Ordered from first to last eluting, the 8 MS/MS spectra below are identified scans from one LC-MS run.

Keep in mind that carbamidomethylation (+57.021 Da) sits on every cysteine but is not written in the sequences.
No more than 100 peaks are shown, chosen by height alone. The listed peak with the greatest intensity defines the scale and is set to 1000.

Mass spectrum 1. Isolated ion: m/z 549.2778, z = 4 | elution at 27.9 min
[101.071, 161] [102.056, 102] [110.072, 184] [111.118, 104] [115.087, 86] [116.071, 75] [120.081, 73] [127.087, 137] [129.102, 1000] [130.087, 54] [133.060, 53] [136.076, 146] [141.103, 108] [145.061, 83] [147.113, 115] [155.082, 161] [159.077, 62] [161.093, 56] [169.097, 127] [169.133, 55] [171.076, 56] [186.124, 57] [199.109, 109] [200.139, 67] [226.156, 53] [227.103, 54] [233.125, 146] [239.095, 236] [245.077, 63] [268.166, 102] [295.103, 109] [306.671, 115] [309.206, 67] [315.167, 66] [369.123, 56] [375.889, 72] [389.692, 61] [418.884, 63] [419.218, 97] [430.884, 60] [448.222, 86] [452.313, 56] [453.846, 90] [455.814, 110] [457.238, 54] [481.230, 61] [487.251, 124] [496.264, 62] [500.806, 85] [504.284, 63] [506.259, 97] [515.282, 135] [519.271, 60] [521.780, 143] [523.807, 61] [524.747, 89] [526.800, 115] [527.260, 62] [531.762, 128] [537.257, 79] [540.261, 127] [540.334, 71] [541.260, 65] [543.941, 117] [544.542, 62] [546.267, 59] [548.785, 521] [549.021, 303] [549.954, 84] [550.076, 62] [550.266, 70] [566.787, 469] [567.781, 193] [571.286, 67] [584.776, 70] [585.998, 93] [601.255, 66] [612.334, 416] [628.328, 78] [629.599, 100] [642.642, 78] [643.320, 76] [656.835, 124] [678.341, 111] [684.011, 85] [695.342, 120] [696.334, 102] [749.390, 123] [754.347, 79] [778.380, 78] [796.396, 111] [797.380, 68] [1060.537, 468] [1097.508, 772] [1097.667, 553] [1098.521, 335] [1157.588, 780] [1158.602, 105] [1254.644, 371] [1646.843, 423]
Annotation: 147.113 y1, 161.093 y3^2+, 515.282 y5, 612.334 y6, 306.671 y6^2+, 749.390 y7, 1060.537 y10, 1157.588 y11, 1254.644 y12, 418.884 y12^3+, 684.011 y20^3+, 145.061 b2, 695.342 b7, 796.396 b8, 567.781 b12^2+, 129.102 y1-H2O, 130.087 y1-NH3, 521.780 y10-H2O^2+, 778.380 b8-H2O, 389.692 b8-H2O^2+, 656.835 b14-H2O^2+, 506.259 int PPPVD, 546.267 int PPVDH, 643.320 int PPPVDH, 102.056 E immonium, 110.072 H immonium, 419.218 y12^3+ 13C
Candidate: GSPRAPETSGPPPVDHPPPSSK (99%)
Calculated mass: 2193.0814 Da; Precursor error: +0.3 ppm; Bond coverage: 11 of 21; Protein's organism: Mus musculus; Order not fixed by the main ion series: G1-S2, P3-E7, S9-G10, P13-D15

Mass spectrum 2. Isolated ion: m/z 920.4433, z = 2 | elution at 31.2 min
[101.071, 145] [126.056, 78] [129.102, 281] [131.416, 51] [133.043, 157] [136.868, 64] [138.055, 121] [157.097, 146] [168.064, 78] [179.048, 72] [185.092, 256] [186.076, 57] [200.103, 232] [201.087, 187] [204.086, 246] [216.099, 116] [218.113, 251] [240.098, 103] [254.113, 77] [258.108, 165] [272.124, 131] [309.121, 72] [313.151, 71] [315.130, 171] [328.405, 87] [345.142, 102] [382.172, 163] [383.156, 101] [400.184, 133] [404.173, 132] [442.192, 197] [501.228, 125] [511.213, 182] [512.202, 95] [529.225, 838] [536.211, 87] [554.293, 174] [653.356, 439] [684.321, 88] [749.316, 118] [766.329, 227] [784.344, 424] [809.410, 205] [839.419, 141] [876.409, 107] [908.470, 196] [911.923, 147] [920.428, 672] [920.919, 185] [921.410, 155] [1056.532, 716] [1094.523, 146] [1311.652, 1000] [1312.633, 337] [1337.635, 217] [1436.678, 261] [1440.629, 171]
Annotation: 218.113 y2, 404.173 y4, 1056.532 y11, 1311.652 y14, 185.092 b2, 272.124 b3, 400.184 b4, 529.225 b5, 784.344 b8, 1337.635 b14, 200.103 y2-H2O, 201.087 y2-NH3, 254.113 b3-H2O, 382.172 b4-H2O, 383.156 b4-NH3, 511.213 b5-H2O, 512.202 b5-NH3, 766.329 b8-H2O, 157.097 a2, 501.228 a5, 911.923 precursor-NH3^2+, 216.099 int SQ, 240.098 int QE-H2O, 258.108 int QE, 313.151 int PSQ, 315.130 int GEQ, 345.142 int SQE, 442.192 int PSQE, 554.293 int PGKAEA, 101.071 Q immonium
Candidate: SPSQEPSAPGKAEAVGEQA (90%)
Calculated mass: 1838.8646 Da; Precursor error: +4.0 ppm; Bond coverage: 8 of 18; Protein's organism: Mus musculus; Order not fixed by the main ion series: S1-P2, P6-A8, P9-A14, G16-E17, Q18-A19

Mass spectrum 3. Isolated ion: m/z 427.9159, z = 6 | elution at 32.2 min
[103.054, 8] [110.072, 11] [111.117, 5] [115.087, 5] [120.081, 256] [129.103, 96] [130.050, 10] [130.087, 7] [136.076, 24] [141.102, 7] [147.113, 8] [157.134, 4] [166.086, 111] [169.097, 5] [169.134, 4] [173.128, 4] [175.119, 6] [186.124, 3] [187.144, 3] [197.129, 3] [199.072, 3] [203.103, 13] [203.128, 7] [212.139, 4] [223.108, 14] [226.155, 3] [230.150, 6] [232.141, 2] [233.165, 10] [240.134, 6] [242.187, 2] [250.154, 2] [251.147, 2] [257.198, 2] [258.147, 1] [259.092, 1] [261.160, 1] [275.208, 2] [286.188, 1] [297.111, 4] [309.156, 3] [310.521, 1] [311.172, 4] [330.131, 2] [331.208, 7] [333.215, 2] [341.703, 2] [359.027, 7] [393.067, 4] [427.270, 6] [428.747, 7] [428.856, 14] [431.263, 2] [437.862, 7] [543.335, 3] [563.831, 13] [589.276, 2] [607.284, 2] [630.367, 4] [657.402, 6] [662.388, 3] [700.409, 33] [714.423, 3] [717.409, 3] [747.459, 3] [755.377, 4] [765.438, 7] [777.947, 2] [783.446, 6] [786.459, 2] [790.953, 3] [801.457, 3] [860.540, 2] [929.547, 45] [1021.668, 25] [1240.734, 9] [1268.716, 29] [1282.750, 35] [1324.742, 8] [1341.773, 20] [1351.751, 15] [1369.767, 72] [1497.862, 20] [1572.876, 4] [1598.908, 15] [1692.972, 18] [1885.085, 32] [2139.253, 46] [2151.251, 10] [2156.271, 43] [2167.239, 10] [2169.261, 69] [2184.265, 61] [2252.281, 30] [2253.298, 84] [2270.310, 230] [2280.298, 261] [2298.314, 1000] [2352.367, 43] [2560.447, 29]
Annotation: 166.086 y1, 130.050 b1, 700.409 b6, 801.457 b7, 929.547 b8, 310.521 b8^3+, 2184.265 b19, 2298.314 b20, 199.072 b2-H2O, 341.703 b6-H2O^2+, 783.446 b7-H2O, 2167.239 b19-NH3, 2280.298 b20-H2O, 2156.271 a19, 2270.310 a20, 203.103 int TT, 212.139 int KT-H2O, 230.150 int KT, 257.198 int KK, 120.081 F immonium
Candidate: [Acetyl]-SSKRAKTKTTKKRPQRATSNVF (90%)
Calculated mass: 2561.4514 Da; Precursor error: +0.1 ppm; Bond coverage: 7 of 21; Order not fixed by the main ion series: S2-K6, T9-S19

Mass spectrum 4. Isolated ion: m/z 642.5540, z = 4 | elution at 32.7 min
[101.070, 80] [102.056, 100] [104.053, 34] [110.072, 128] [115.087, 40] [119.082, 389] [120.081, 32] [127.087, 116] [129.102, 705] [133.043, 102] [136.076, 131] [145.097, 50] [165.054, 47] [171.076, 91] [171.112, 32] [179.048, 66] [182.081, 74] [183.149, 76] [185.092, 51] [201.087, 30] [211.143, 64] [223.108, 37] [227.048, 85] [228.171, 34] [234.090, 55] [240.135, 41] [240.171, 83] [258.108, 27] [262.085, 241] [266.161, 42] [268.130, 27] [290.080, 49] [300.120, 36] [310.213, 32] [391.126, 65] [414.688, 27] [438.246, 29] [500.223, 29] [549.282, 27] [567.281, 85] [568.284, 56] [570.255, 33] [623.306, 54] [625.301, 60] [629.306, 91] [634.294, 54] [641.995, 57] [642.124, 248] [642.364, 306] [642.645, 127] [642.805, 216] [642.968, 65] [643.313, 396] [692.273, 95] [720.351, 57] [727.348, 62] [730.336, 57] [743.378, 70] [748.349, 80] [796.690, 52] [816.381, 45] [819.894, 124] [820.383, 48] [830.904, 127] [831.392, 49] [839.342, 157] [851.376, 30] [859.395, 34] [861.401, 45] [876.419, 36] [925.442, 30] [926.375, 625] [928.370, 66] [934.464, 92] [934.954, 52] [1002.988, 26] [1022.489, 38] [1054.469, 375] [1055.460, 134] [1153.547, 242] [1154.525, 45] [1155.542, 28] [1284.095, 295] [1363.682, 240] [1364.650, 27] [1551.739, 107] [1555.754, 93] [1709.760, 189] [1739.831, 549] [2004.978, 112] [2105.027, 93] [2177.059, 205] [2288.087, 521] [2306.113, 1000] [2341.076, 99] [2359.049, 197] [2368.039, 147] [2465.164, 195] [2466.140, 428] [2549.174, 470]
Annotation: 179.048 y1, 692.273 y5, 839.342 y6, 926.375 y7, 1054.469 y8, 1153.547 y9, 1363.682 y11, 1551.739 y13, 819.894 y14^2+, 1739.831 y15, 934.464 y16^2+, 623.306 y16^3+, 2004.978 y17, 1002.988 y17^2+, 2177.059 y19, 2306.113 y20, 2466.140 y21, 262.085 b2, 391.126 b3, 414.688 b7^2+, 290.080 y2-H2O, 625.301 y10-NH3^2+, 861.401 y15-H2O^2+, 2288.087 y20-H2O, 748.349 b14-H2O^2+, 234.090 a2, 1284.095 precursor^2+, 183.149 int PI-CO, 185.092 int SP, 201.087 int EA, 211.143 int PI, 228.171 int VK, 266.161 int HK, 310.213 int PIV, 438.246 int ATHK, 102.056 E immonium, 110.072 H immonium, 120.081 F immonium, 133.043 C(cam) immonium
Candidate: TCEATHKTSTSPIVKSFNRNEC (99%)
Calculated mass: 2566.1904 Da; Precursor error: -1.4 ppm; Bond coverage: 15 of 21; Order not fixed by the main ion series: A4-T5, T10-S11, P12-I13, N18-E21

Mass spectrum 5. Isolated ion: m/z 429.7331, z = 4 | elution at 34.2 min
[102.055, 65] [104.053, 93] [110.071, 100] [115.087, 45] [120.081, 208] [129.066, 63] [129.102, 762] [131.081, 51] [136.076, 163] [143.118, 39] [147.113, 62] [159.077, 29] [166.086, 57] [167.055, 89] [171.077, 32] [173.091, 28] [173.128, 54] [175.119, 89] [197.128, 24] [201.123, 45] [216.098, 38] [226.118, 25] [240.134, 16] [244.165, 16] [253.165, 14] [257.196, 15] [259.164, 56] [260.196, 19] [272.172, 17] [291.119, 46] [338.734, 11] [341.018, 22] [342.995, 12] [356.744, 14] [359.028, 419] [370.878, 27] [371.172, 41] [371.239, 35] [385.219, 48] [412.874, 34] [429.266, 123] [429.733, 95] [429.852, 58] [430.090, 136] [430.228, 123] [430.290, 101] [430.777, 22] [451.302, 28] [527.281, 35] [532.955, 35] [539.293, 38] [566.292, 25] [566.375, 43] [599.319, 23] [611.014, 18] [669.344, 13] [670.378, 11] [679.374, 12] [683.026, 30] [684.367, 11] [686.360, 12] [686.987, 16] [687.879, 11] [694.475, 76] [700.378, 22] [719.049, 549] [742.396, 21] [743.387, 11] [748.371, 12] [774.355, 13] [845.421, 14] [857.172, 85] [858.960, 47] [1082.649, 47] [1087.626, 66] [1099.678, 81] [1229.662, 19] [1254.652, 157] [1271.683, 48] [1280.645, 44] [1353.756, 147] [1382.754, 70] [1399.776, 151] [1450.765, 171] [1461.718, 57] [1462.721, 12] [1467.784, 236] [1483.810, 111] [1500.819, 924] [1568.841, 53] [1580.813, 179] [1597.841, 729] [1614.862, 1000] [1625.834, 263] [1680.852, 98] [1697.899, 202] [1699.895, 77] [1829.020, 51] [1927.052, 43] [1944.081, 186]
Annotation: 166.086 y1, 774.355 y6, 1271.683 y10, 1399.776 y11, 1500.819 y12, 1614.862 y13, 216.098 b2, 599.319 y9-NH3^2+, 1254.652 y10-NH3, 1382.754 y11-NH3, 1483.810 y12-NH3, 742.396 y12-NH3^2+, 1597.841 y13-NH3, 385.219 b7-NH3^2+, 429.733 precursor^4+, 131.081 int GT-CO, 159.077 int GT, 104.053 M immonium, 120.081 F immonium, 136.076 Y immonium
Candidate: TNTKGKRRGTRYMF (90%)
Calculated mass: 1714.9049 Da; Precursor error: -1.0 ppm; Bond coverage: 6 of 13; Protein's organism: Mus musculus; Order not fixed by the main ion series: G5-R8, G9-M13

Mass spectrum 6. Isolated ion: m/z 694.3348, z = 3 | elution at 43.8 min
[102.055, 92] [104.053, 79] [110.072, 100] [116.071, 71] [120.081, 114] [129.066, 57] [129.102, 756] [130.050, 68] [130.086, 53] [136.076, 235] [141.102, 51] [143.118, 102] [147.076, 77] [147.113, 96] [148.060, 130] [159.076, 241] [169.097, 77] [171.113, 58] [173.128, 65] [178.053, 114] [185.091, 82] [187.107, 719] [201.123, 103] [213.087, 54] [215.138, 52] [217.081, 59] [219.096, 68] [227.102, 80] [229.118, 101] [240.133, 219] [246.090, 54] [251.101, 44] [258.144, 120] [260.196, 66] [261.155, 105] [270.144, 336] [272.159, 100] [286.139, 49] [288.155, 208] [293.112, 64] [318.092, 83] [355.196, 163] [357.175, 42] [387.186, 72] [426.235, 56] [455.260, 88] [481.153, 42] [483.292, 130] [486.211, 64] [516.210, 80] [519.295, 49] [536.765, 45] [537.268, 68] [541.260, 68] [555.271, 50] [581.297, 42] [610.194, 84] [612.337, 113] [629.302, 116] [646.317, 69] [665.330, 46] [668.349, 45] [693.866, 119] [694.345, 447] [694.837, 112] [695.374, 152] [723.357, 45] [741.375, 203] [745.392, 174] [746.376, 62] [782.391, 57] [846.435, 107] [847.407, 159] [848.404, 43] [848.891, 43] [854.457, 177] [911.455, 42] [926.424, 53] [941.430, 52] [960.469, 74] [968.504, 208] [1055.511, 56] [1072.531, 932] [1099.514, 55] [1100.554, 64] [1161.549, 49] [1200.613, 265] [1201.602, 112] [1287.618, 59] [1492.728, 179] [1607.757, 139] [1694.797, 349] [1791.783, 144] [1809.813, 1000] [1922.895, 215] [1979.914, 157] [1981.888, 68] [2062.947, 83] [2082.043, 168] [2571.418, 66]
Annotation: 147.113 y1, 260.196 y2, 519.295 y4, 745.392 y6, 846.435 y7, 1072.531 y9, 536.765 y9^2+, 1200.613 y10, 665.330 y11^2+, 1492.728 y12, 1607.757 y13, 1694.797 y14, 1809.813 y15, 1922.895 y16, 1979.914 y17, 159.076 b2, 272.159 b3, 387.186 b4, 129.102 y1-H2O, 130.086 y1-NH3, 1055.511 y9-NH3, 1791.783 y15-H2O, 286.139 int GID, 318.092 int DSD, 355.196 int EKP, 481.153 int DSDY, 102.055 E immonium, 136.076 Y immonium
Candidate: TGIDSDYEKPETPECVLK (90%)
Calculated mass: 2079.9671 Da; Precursor error: +7.5 ppm; Bond coverage: 14 of 17; Order not fixed by the main ion series: P10-E11, P13-E14, C15-V16

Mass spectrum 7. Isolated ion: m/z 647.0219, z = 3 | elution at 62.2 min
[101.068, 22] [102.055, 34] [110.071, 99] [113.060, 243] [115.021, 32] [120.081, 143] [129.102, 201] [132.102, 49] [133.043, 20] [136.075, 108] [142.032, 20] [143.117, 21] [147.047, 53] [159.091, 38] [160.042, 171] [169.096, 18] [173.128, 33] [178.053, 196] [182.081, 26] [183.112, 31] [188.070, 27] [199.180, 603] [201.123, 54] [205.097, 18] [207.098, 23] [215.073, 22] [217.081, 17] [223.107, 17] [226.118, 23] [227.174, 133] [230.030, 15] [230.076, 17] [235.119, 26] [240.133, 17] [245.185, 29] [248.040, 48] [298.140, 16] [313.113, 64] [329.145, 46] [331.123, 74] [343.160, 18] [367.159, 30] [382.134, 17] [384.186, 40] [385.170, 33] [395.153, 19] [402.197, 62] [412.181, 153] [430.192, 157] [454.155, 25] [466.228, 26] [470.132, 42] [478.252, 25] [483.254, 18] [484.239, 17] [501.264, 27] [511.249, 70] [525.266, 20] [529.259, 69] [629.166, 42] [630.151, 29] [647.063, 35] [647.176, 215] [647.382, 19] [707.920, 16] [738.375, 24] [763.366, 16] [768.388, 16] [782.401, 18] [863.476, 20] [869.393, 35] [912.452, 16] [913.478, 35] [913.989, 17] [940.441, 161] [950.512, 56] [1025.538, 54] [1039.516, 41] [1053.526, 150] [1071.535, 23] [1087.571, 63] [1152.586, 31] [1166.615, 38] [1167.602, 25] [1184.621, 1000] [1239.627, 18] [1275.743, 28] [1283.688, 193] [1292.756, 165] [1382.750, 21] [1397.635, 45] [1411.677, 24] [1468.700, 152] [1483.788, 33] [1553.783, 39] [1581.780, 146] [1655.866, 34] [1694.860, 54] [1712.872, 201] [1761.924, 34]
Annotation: 132.102 y1, 245.185 y2, 863.476 y7, 950.512 y8, 1087.571 y9, 1184.621 y10, 1283.688 y11, 1382.750 y12, 1483.788 y13, 1655.866 y15, 1712.872 y16, 913.478 y17^2+, 227.174 b2, 1694.860 b16, 1166.615 y10-H2O, 1167.602 y10-NH3, 738.375 b14-NH3^2+, 199.180 a2, 173.128 int TV-CO, 183.112 int TV-H2O, 201.123 int TV, 217.081 int DT, 230.076 int GGD, 235.119 int PH, 331.123 int GGDT, 343.160 int IGGD, 478.252 int PHSR, 110.071 H immonium, 136.075 Y immonium
Candidate: IIGGDTVVPHSRPYMALL (99%)
Calculated mass: 1938.0397 Da; Precursor error: +2.1 ppm; Bond coverage: 12 of 17; Protein's organism: Mus musculus; Order not fixed by the main ion series: G4-D5, R12-A16

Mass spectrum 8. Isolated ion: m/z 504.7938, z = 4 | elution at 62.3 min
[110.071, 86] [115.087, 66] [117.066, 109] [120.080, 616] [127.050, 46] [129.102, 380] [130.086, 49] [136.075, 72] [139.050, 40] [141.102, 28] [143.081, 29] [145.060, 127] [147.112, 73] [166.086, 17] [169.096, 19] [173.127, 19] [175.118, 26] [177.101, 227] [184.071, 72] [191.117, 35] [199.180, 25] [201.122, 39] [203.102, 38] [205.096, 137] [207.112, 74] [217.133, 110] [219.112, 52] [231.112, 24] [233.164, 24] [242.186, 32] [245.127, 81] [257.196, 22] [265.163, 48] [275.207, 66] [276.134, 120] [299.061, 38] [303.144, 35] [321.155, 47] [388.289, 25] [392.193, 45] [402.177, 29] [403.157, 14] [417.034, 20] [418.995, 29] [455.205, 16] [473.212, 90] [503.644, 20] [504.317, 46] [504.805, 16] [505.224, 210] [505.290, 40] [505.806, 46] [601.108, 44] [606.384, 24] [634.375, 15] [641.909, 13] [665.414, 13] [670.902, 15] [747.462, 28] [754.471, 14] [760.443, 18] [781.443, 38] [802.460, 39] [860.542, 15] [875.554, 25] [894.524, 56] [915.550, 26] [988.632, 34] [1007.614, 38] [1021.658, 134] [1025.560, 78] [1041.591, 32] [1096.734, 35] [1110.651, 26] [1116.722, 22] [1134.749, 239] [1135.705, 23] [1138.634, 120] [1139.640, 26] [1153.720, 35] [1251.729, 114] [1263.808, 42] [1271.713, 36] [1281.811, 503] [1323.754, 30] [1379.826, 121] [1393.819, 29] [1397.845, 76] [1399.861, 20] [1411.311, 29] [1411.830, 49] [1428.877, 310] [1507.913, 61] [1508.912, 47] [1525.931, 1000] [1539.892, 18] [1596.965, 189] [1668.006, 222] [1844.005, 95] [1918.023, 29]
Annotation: 147.112 y1, 275.207 y2, 388.289 y3, 1021.658 y8, 1134.749 y9, 1281.811 y10, 1428.877 y11, 1525.931 y12, 1596.965 y13, 1668.006 y14, 145.060 b2, 129.102 y1-H2O, 130.086 y1-NH3, 257.196 y2-H2O, 127.050 b2-H2O, 184.071 b3-H2O, 402.177 b5-H2O, 473.212 b6-H2O, 117.066 a2, 115.087 int AA-CO, 141.102 int AP-CO, 143.081 int AA, 169.096 int AP, 177.101 int GF-CO, 191.117 int FA-CO, 205.096 int GF, 217.133 int PF-CO, 219.112 int FA, 242.186 int LK, 245.127 int PF, 276.134 int GFA, 392.193 int PFF, 760.443 int PFFIVR, 110.071 H immonium, 120.080 F immonium
Candidate: GSGFAAPFFIVRHQLLKK (99%)
Calculated mass: 2015.1469 Da; Precursor error: -0.4 ppm; Bond coverage: 11 of 17; Protein's organism: Mus musculus; Order not fixed by the main ion series: G1-S2, G3-F4, V11-L15

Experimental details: The sample was prepared from Mus musculus. The workflow contained no protease digestion step. Recorded on Q Exactive.